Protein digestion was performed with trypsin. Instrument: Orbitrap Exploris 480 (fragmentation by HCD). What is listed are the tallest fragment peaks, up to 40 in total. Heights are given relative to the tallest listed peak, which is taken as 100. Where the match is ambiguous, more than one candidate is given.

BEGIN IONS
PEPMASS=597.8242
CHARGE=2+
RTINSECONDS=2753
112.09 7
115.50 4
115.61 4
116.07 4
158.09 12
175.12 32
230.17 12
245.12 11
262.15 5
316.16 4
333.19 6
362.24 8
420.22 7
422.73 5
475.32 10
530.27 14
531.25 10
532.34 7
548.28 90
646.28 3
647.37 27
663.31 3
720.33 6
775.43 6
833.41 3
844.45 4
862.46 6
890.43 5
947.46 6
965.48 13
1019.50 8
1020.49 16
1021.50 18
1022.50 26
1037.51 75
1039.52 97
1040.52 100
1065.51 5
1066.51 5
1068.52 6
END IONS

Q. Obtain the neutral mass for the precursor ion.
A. Computed: 1193.634 Da. Method: (m/z − 1.00728) × 2.

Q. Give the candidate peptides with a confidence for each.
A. [+304.2071]-GLGDQSASR (prob. 99%)

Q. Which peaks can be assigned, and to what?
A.
- 112.09: imm R-NH3
- 158.09: y(1)-NH3
- 175.12: y(1)
- 245.12: y(2)-NH3
- 262.15: y(2)
- 316.16: y(3)-NH3
- 333.19: y(3)
- 362.24: b(1)
- 420.22: y(4)
- 475.32: b(2)
- 530.27: y(5)-H2O
- 531.25: y(5)-NH3
- 532.34: b(3)
- 548.28: y(5)
- 646.28: y(6)-NH3
- 647.37: b(4)
- 663.31: y(6)
- 720.33: y(7)
- 775.43: b(5)
- 833.41: y(8)
- 844.45: b(6)-H2O
- 862.46: b(6)

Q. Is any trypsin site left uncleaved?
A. No missed sites.

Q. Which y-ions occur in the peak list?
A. y1, y2, y3, y4, y5, y6, y7 and y8.